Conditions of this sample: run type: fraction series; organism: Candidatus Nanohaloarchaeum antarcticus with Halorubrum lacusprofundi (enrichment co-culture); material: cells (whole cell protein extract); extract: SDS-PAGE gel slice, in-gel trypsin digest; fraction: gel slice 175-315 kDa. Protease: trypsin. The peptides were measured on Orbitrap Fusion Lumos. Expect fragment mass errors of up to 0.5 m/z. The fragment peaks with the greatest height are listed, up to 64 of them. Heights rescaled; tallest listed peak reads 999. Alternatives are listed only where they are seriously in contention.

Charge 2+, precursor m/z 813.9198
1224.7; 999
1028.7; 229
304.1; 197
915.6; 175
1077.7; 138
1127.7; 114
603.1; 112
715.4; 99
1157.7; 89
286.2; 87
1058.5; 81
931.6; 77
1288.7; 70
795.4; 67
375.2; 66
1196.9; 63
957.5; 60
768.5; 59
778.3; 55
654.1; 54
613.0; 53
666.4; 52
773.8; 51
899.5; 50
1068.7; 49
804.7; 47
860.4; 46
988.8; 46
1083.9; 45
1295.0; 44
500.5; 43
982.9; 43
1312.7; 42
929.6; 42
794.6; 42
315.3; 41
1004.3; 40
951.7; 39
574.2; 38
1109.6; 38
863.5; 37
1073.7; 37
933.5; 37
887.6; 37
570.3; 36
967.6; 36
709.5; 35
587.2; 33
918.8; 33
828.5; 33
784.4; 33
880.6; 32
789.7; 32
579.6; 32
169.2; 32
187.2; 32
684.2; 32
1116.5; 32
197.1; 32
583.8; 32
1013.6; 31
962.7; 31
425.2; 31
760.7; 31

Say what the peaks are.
{"y11": 1224.7, "y9": 1028.7, "b3": 304.1, "y8": 915.6, "y10": 1127.7, "y6": 715.4, "b3-18": 286.2, "a4": 375.2, "b11": 1196.9, "y11^2+": 613.0, "b10": 1068.7}

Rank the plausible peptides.
TSDVPVLTVRQPADE
Chance of being right: 0.99
Other candidates: none close

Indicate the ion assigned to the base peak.
The signal at m/z 1224.7 is annotated y11: the last 11 residues (PVLTVRQPADE), charge 1+.

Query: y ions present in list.
y6, y8, y9, y10 and y11.

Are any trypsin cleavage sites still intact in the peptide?
The peptide has 1, after R10.

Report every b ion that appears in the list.
b3, b10 and b11.